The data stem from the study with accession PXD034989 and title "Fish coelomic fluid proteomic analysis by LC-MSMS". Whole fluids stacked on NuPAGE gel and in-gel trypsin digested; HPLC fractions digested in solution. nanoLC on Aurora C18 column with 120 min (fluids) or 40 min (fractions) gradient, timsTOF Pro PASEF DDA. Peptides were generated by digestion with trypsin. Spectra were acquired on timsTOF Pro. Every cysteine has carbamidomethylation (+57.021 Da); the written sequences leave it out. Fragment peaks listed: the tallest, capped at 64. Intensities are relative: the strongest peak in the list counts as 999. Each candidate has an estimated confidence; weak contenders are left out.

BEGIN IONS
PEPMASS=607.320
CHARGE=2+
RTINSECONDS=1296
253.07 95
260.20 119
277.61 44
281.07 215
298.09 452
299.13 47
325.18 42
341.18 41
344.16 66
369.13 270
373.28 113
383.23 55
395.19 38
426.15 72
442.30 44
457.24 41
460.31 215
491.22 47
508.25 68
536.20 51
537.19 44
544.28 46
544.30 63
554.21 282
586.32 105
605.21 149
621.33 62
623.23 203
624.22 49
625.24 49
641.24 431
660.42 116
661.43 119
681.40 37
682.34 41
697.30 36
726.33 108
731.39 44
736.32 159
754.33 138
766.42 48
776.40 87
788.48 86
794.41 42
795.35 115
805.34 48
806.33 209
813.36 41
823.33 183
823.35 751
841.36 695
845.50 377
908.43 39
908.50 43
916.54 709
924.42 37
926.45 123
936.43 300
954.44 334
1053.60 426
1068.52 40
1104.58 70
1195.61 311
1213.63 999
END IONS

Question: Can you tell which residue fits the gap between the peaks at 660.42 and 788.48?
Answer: They sit 128.06 apart, and that matches glutamine (Q) (residue mass 128.06).

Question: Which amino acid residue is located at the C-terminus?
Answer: Lysine, i.e. K.

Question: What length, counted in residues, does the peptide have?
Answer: A total of 11 residues.

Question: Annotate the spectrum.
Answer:
mz,ion
260.20,y2
373.28,y3
460.31,y4
660.42,y6
788.48,y7
845.50,y8
916.54,y9
1053.60,y10
298.09,b2
369.13,b3
426.15,b4
554.21,b5
277.61,b5^2+
641.24,b6
754.33,b7
841.36,b8
954.44,b9
442.30,y4-18
536.20,b5-18
537.19,b5-17
623.23,b6-18
624.22,b6-17
736.32,b7-18
823.35,b8-18
936.43,b9-18
726.33,a7
813.36,a8
926.45,a9
1213.63,p
344.16,internal-AGQS

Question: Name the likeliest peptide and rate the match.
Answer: CHAGQSISLIK
How sure: 99%
Could also be: none

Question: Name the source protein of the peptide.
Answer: Dermatopontin (LOC113047965, A0A6P6JZ22, Carassius auratus), residues 32 to 42; it is shared, with other genes numbering 1.